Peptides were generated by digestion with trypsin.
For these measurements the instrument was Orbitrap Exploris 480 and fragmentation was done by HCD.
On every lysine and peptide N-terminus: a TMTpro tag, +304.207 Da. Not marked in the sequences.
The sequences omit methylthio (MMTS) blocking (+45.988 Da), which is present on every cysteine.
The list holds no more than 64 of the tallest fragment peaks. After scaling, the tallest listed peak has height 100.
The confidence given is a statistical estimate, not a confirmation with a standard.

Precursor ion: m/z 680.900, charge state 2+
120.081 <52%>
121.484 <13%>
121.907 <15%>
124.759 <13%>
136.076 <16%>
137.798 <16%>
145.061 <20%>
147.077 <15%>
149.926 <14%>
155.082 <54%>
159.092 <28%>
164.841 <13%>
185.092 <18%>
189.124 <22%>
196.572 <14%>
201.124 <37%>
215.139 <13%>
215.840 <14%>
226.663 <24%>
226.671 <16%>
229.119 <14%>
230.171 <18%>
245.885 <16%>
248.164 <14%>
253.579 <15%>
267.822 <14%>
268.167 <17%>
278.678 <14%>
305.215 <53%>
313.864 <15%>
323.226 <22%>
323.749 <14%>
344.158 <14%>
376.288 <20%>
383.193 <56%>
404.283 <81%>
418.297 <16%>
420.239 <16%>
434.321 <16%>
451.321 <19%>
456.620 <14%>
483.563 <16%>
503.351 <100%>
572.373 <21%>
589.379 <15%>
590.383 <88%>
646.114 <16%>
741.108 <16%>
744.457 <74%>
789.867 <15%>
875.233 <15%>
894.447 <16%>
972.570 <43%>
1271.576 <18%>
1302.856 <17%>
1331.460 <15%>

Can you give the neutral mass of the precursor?
It is 1359.785 Da, since (m/z − 1.00728) × 2 gives that value.

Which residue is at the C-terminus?
Leucine or isoleucine, symbol L/I.

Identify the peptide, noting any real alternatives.
1. VVSPGIDLSGL | confident

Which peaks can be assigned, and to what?
ion	m/z
y2	189.124
int PGI	268.167
intact tag	305.215
a1	376.288
int PGID	383.193
b1	404.283
b2	503.351
b3-H2O	572.373
b3	590.383
b5	744.457
b7	972.570